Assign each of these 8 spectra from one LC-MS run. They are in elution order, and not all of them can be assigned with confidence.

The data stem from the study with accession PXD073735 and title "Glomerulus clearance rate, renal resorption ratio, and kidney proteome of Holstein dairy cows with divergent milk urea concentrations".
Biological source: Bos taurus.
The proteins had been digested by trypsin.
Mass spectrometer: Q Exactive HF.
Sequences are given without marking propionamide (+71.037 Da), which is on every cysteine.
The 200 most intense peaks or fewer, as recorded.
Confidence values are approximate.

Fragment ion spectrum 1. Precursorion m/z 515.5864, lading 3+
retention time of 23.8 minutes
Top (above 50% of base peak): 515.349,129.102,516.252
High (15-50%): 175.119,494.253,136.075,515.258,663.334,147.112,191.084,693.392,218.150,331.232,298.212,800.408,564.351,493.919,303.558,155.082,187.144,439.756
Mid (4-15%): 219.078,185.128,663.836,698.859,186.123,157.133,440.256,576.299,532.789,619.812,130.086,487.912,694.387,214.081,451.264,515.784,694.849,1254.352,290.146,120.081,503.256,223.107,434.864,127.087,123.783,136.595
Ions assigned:
| m/z | ion |
|---|---|
| 175.119 | y1+ |
| 494.253 | parent-CH4SO+++ isotope |
| 136.075 | Y immonium |
| 663.334 | y12++ |
| 191.084 | a2+ |
| 693.392 | y5+ |
| 564.351 | y4+ |
| 493.919 | parent-CH4SO+++ |
| 155.082 | b2-CH4SO+ |
| 439.756 | y7++ |
| 219.078 | b2+ |
| 663.836 | y12++ isotope |
| 698.859 | y13++ |
| 440.256 | y7++ isotope |
| 576.299 | y10++ |
| 532.789 | y9++ |
| 619.812 | y11++ |
| 451.264 | y3+ |
Peptide candidates:
- M(+15.99)ASSSGEGKELYLR picked at isotope +1, very strong, 99%
Monoisotopic mass: 1542.7348 Da
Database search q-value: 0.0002

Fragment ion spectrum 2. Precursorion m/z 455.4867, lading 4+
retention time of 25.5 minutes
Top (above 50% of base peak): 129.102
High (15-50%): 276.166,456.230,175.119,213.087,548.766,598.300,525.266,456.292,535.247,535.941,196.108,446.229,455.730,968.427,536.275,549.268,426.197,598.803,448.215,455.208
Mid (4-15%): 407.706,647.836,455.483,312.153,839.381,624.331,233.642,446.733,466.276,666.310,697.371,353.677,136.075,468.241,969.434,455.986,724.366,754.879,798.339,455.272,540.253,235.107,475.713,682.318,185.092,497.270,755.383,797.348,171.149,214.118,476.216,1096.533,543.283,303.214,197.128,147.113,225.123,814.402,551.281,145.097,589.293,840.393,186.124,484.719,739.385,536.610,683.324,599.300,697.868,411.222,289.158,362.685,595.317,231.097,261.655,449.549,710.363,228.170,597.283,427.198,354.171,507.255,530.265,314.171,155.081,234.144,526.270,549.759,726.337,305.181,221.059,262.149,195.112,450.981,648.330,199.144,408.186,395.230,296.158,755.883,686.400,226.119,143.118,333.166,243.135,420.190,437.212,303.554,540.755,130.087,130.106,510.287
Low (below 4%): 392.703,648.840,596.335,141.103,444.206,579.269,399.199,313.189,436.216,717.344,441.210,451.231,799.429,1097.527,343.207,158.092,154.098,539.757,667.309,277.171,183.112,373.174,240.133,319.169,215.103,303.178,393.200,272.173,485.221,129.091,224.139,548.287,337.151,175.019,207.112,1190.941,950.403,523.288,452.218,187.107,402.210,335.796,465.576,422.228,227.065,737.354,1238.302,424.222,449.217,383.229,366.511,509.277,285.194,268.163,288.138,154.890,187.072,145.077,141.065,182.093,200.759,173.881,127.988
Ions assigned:
| m/z | ion |
|---|---|
| 175.119 | y1+ |
| 213.087 | internal PD |
| 548.766 | y8++ |
| 598.300 | y9++ |
| 525.266 | b5+ |
| 535.941 | y13+++ |
| 196.108 | b2-H2O+ |
| 455.730 | parent++++ isotope |
| 968.427 | y7+ |
| 536.275 | y13+++ isotope |
| 549.268 | y8++ isotope |
| 426.197 | b4+ |
| 598.803 | y9++ isotope |
| 647.836 | y10++ |
| 455.483 | parent++++ |
| 312.153 | internal PDV |
| 839.381 | y6+ |
| 624.331 | b6+ |
| 233.642 | y3++ |
| 466.276 | y3+ |
| 697.371 | y11++ |
| 353.677 | y5-H2O++ |
| 136.075 | Y immonium |
| 969.434 | y7+ isotope |
| 455.986 | parent++++ 2nd isotope |
| 724.366 | y5+ |
| 754.879 | y12++ |
| 540.253 | y8-NH3++ |
| 475.713 | y7-H2O++ |
| 185.092 | internal PD-CO |
| 497.270 | a5+ |
| 755.383 | y12++ isotope |
| 171.149 | internal VV-CO |
| 214.118 | b2+ |
| 476.216 | y7-H2O++ isotope |
| 1096.533 | y8+ |
| 303.214 | y2+ |
| 814.402 | b14-NH3++ |
| 589.293 | y9-H2O++ |
| 186.124 | a2+ |
| 484.719 | y7++ |
| 536.610 | y13+++ 2nd isotope |
| 599.300 | y9++ 2nd isotope |
| 697.868 | y11++ isotope |
| 411.222 | internal PDVV |
| 289.158 | y4-H2O++ |
| 362.685 | y5++ |
| 595.317 | y4+ |
| 228.170 | internal VK |
| 427.198 | b4+ isotope |
| 354.171 | y5-NH3++ |
| 507.255 | b5-H2O+ |
| 314.171 | internal DVV |
| 234.144 | y3++ isotope |
| 526.270 | b5+ isotope |
| 450.981 | parent-H2O++++ |
| 199.144 | internal VV |
| 408.186 | b4-H2O+ |
| 755.883 | y12++ 2nd isotope |
| 420.190 | y6++ |
| 540.755 | y8-NH3++ isotope |
| 596.335 | a6+ |
| 399.199 | y9+++ |
| 451.231 | parent-NH3++++ |
| 1097.527 | y8+ isotope |
| 158.092 | y1-NH3+ |
| 539.757 | y8-H2O++ |
| 373.174 | internal KED |
| 215.103 | internal DV |
| 485.221 | y7++ isotope |
| 548.287 | b10++ |
| 950.403 | y7-H2O+ |
| 187.107 | internal DV-CO |
| 402.210 | y13++++ |
Peptide candidates:
- (+27.99)-GKPDVVVKEDEEYKR, moderate, 75%

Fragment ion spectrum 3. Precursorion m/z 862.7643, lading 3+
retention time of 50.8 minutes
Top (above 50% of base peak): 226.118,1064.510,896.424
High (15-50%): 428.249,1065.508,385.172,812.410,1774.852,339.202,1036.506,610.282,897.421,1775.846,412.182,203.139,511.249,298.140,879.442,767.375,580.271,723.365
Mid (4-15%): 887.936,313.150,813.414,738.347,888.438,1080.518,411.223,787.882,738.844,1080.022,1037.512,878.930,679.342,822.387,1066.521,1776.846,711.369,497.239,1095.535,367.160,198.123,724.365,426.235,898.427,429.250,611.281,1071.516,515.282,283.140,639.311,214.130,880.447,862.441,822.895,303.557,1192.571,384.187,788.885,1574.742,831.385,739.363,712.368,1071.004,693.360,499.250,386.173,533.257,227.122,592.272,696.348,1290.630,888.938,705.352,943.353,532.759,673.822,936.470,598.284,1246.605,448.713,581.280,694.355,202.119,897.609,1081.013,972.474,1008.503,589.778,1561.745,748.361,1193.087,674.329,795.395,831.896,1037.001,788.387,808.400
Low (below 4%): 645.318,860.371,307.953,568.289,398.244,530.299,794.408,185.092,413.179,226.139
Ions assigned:
| m/z | ion |
|---|---|
| 226.118 | internal PQ |
| 1064.510 | b11+ |
| 896.424 | b9+ |
| 428.249 | y4+ |
| 1065.508 | b11+ isotope |
| 385.172 | internal PAES |
| 812.410 | y8+ |
| 1774.852 | b18+ |
| 339.202 | internal PQL |
| 1036.506 | b21++ |
| 610.282 | internal PAESPQ |
| 897.421 | b9+ isotope |
| 1775.846 | b18+ isotope |
| 412.182 | internal PQGE |
| 203.139 | y2+ |
| 511.249 | internal PQGEV |
| 298.140 | internal AEP |
| 879.442 | b18-NH3++ |
| 767.375 | b8+ |
| 580.271 | internal PAPQGE |
| 887.936 | b18++ |
| 313.150 | internal SPQ |
| 813.414 | y8+ isotope |
| 738.347 | b15++ |
| 888.438 | b18++ isotope |
| 1080.518 | b22++ isotope |
| 411.223 | y4-NH3+ |
| 787.882 | b16++ |
| 738.844 | b15++ isotope |
| 1080.022 | b22++ |
| 878.930 | b18-H2O++ |
| 822.387 | b17-H2O++ |
| 1776.846 | b18+ 2nd isotope |
| 497.239 | b10++ |
| 198.123 | internal PQ-CO |
| 426.235 | internal SPQL |
| 898.427 | b9+ 2nd isotope |
| 429.250 | y4+ isotope |
| 611.281 | internal PAESPQ isotope |
| 515.282 | y5+ |
| 283.140 | internal PQG |
| 639.311 | b6+ |
| 214.130 | b2+ |
| 822.895 | b17-H2O++ isotope |
| 1192.571 | b24++ |
| 384.187 | b8++ |
| 788.885 | b16++ 2nd isotope |
| 1574.742 | b16+ |
| 831.385 | b17++ |
| 1071.004 | b22-H2O++ |
| 386.173 | internal PAES isotope |
| 533.257 | b11++ isotope |
| 227.122 | internal PQ isotope |
| 696.348 | b7+ |
| 888.938 | b18++ 2nd isotope |
| 532.759 | b11++ |
| 673.822 | b14++ |
| 936.470 | b19++ |
| 598.284 | internal PQGEVS |
| 448.713 | b9++ |
| 1081.013 | b22++ 2nd isotope |
| 674.329 | b14++ isotope |
| 795.395 | y8-NH3+ |
| 1037.001 | b21++ isotope |
| 788.387 | b16++ isotope |
| 645.318 | b13++ |
| 568.289 | b5+ |
| 794.408 | y8-H2O+ |
| 185.092 | internal SP |
Peptide candidates:
- GRPQEAGAEPAPQGEVSLPAESPQLA, very strong, 99%
Monoisotopic mass: 2585.2722 Da
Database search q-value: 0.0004
Cleavage: one end was not made by the enzyme

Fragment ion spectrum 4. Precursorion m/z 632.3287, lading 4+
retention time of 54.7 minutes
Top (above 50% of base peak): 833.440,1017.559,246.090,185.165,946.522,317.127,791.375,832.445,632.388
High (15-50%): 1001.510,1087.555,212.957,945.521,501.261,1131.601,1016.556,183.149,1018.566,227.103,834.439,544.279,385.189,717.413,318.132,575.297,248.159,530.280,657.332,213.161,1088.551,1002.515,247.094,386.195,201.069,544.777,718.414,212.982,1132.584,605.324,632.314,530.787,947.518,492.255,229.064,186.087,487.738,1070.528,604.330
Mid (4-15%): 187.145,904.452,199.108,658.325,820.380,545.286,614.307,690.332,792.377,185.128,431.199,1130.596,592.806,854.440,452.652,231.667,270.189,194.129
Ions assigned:
| m/z | ion |
|---|---|
| 185.165 | a2+ |
| 791.375 | y7+ |
| 1001.510 | y9+ |
| 501.261 | y9++ |
| 575.297 | y5+ |
| 213.161 | b2+ |
| 1002.515 | y9+ isotope |
| 492.255 | y9-H2O++ |
| 904.452 | y8+ |
| 614.307 | y11++ |
| 690.332 | y6+ |
| 792.377 | y7+ isotope |
Peptide candidates:
- VIPSQEHLQGPLPEPITN(+0.98)GEIEK, strong, 90%
Monoisotopic mass: 2525.3013 Da
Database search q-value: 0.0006

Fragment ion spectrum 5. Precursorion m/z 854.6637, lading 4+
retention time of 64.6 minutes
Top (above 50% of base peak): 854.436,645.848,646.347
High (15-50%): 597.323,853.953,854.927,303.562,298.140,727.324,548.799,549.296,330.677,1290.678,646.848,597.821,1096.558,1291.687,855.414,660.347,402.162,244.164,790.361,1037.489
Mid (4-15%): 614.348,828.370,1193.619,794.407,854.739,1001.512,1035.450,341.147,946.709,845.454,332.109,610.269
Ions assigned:
| m/z | ion |
|---|---|
| 645.848 | y12++ |
| 646.347 | y12++ isotope |
| 597.323 | y11++ |
| 298.140 | internal PEA |
| 727.324 | b7+ |
| 548.799 | y10++ |
| 549.296 | y10++ isotope |
| 330.677 | y6++ |
| 1290.678 | y12+ |
| 646.848 | y12++ 2nd isotope |
| 597.821 | y11++ isotope |
| 1096.558 | y10+ |
| 1291.687 | y12+ isotope |
| 660.347 | y6+ |
| 402.162 | b4+ |
| 828.370 | b8+ |
| 1193.619 | y11+ |
| 794.407 | y15++ |
| 341.147 | internal ENP |
| 332.109 | internal DTD |
Peptide candidates:
- SAENPEVTAQQEVDTDLPEAPPPPLEPAVM(+15.99)AR picked at isotope +1, strong, 85%
Monoisotopic mass: 3413.6297 Da
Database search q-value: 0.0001

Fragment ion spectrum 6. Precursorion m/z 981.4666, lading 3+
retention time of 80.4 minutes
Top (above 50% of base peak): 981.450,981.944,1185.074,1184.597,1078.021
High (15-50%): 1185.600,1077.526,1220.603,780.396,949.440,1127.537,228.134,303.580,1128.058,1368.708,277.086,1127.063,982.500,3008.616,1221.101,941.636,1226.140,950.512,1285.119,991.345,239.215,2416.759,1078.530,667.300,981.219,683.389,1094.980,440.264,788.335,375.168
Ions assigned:
| m/z | ion |
|---|---|
| 1184.597 | y10+ |
| 1078.021 | y19++ isotope |
| 1185.600 | y10+ isotope |
| 1077.526 | y19++ |
| 780.396 | y6+ |
| 228.134 | b3+ |
| 1368.708 | y12+ |
| 1127.063 | y20++ |
| 950.512 | y8+ |
| 1078.530 | y19++ 2nd isotope |
| 375.168 | b4+ |
Peptide candidates:
- GGLM(+15.99)EADVNEEGVQEALSFAVSEFNKR, strong, 90%
Monoisotopic mass: 2941.3764 Da
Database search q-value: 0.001
Cleavage: one end was not made by the enzyme

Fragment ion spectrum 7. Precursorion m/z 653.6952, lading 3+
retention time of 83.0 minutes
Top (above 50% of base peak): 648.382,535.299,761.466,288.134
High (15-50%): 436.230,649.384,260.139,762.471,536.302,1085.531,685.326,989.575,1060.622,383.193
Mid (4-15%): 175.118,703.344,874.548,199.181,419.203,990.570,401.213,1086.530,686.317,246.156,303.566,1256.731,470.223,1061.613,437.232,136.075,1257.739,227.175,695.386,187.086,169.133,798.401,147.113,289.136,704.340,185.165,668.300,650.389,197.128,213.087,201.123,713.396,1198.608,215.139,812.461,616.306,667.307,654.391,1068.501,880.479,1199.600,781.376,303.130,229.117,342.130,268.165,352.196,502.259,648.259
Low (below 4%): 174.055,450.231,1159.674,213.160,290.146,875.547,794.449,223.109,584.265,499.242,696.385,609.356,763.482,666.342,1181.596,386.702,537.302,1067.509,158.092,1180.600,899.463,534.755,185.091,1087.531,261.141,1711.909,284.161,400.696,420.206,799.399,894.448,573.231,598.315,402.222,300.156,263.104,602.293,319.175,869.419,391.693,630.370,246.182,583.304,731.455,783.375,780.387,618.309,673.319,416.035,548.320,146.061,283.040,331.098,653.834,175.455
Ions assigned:
| m/z | ion |
|---|---|
| 648.382 | y5+ |
| 535.299 | y4+ |
| 761.466 | y6+ |
| 288.134 | b2+ |
| 436.230 | y3+ |
| 649.384 | y5+ isotope |
| 260.139 | a2+ |
| 762.471 | y6+ isotope |
| 536.302 | y4+ isotope |
| 1085.531 | b10+ |
| 685.326 | b6-H2O+ |
| 989.575 | y8+ |
| 1060.622 | y9+ |
| 383.193 | internal PVAD |
| 175.118 | y1+ |
| 703.344 | b6+ |
| 874.548 | y7+ |
| 199.181 | internal LL-CO |
| 419.203 | y3-NH3+ |
| 990.570 | y8+ isotope |
| 401.213 | b3+ |
| 1086.530 | b10+ isotope |
| 686.317 | b6-NH3+ |
| 246.156 | y2+ |
| 1256.731 | y11+ |
| 437.232 | y3+ isotope |
| 1257.739 | y11+ isotope |
| 227.175 | internal LL |
| 169.133 | internal PV-CO |
| 289.136 | b2+ isotope |
| 185.165 | internal IV-CO |
| 650.389 | y5+ 2nd isotope |
| 197.128 | internal PV |
| 201.123 | internal DL-CO |
| 1198.608 | b11+ |
| 215.139 | internal IT |
| 616.306 | b5+ |
| 1068.501 | b10-NH3+ |
| 303.130 | internal TNS |
| 229.117 | internal DL |
| 268.165 | internal PVA |
| 502.259 | b4+ |
| 1159.674 | y10+ |
| 213.160 | internal IV |
| 875.547 | y7+ isotope |
| 609.356 | internal PVADLL |
| 1181.596 | b11-NH3+ |
| 537.302 | y4+ 2nd isotope |
| 1067.509 | b10-H2O+ |
| 158.092 | y1-NH3+ |
| 1180.600 | b11-H2O+ |
| 899.463 | b8+ |
| 185.091 | internal SP |
| 1087.531 | b10+ 2nd isotope |
| 261.141 | a2+ isotope |
| 284.161 | internal SPV |
| 420.206 | y3-NH3+ isotope |
| 300.156 | internal ADL |
| 783.375 | b7-NH3+ |
Peptide candidates:
- TWITNSPVADLLIVW(+3.99)AR, strong, 90%
Monoisotopic mass: 1958.0625 Da
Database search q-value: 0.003

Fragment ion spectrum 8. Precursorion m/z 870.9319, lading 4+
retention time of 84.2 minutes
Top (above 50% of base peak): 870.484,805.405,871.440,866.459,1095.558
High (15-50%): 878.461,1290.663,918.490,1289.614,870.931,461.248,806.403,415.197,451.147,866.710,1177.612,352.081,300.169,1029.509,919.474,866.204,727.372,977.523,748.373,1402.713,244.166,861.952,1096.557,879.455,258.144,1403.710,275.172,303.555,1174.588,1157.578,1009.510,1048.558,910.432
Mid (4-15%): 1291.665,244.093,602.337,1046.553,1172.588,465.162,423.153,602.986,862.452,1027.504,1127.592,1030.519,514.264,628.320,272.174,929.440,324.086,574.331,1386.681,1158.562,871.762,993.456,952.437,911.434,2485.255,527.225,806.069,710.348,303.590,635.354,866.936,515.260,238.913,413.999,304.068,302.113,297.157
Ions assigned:
| m/z | ion |
|---|---|
| 805.405 | y6+ |
| 918.490 | y7+ |
| 1289.614 | y10+ |
| 461.248 | y3+ |
| 806.403 | y6+ isotope |
| 415.197 | b3+ |
| 300.169 | b2+ |
| 1029.509 | y8-NH3+ |
| 727.372 | b6+ |
| 748.373 | y5+ |
| 1402.713 | y11+ |
| 258.144 | y2-NH3+ |
| 1403.710 | y11+ isotope |
| 275.172 | y2+ |
| 1174.588 | y9+ |
| 1157.578 | y9-NH3+ |
| 1009.510 | b9-H2O+ |
| 910.432 | b8-H2O+ |
| 244.093 | internal DQ |
| 1046.553 | y8+ |
| 1027.504 | b9+ |
| 1030.519 | y8-NH3+ isotope |
| 514.264 | b4+ |
| 628.320 | b5+ |
| 272.174 | a2+ |
| 574.331 | y4+ |
| 911.434 | b8-H2O+ isotope |
| 710.348 | b6-NH3+ |
| 515.260 | y8-NH3++ |
| 302.113 | internal WD |
Peptide candidates:
- IWDVNVNSVVNTFTMGSNVLDQQLGCLWQK picked at isotope +1, moderate, 80%
- IWDVNVNSVVN(+0.98)TFTMGSNVLDQQLGCLWQK, very weak, 10%
- IWDVNVNSVVNTFTMGSN(+0.98)VLDQQLGCLWQK, very weak, 10%